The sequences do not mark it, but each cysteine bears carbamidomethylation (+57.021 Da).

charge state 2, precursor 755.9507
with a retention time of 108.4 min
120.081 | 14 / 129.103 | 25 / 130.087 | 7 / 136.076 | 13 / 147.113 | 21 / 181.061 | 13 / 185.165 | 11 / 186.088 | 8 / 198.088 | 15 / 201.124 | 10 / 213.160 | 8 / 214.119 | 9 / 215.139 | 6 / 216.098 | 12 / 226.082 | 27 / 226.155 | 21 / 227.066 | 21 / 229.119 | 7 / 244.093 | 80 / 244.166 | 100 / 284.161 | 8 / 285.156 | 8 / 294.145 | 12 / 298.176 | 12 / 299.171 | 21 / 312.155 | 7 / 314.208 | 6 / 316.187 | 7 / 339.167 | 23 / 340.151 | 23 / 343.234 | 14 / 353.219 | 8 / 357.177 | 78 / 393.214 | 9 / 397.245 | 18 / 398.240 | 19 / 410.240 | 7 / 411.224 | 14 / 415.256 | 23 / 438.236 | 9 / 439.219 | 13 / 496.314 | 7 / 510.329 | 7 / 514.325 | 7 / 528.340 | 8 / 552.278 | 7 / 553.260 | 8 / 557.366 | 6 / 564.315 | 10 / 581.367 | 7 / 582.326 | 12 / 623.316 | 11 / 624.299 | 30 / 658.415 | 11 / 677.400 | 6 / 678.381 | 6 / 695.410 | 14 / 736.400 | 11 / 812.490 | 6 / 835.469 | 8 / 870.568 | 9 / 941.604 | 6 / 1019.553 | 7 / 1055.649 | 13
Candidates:
1. QDLVNAIVTTLVPK | very high
Modified residues: none
Theoretical neutral mass: 1509.8766 Da
Error: +6.7 ppm
Matched intensity: 76%
Species: Mus musculus
Order not shown by the fragments: Q1-D2, I7-V8, T10-L11
Labelled peaks:
129.103,y1-H2O
130.087,y1-NH3
147.113,y1
185.165,internal-LV-CO
186.088,internal-NA
201.124,internal-VT
213.160,internal-LV
214.119,internal-VN
215.139,internal-TL
216.098,a2
226.082,b2-H2O
226.155,y2-H2O
227.066,b2-NH3
229.119,internal-DL
244.093,b2
244.166,y2
285.156,internal-VNA
298.176,internal-TTL-H2O
299.171,internal-NAI
314.208,internal-IVT
316.187,internal-TTL
339.167,b3-H2O
340.151,b3-NH3
343.234,y3
357.177,b3
398.240,internal-LVNA
415.256,internal-IVTT
438.236,b4-H2O
439.219,b4-NH3
552.278,b5-H2O
553.260,b5-NH3
557.366,y5
623.316,b6-H2O
624.299,b6-NH3
658.415,y6
736.400,b7-H2O
835.469,b8-H2O
870.568,y8
941.604,y9
1055.649,y10

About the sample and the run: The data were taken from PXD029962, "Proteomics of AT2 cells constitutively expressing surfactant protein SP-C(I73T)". Species sampled: Mus musculus. Experimental condition: strain: C57BL/6J; material: isolated lung alveolar type 2 cells; genotype: Sftpc I73T knock-in (I73T/CreERT). Cleaved with trypsin. Run on Q Exactive HF, fragmented with HCD.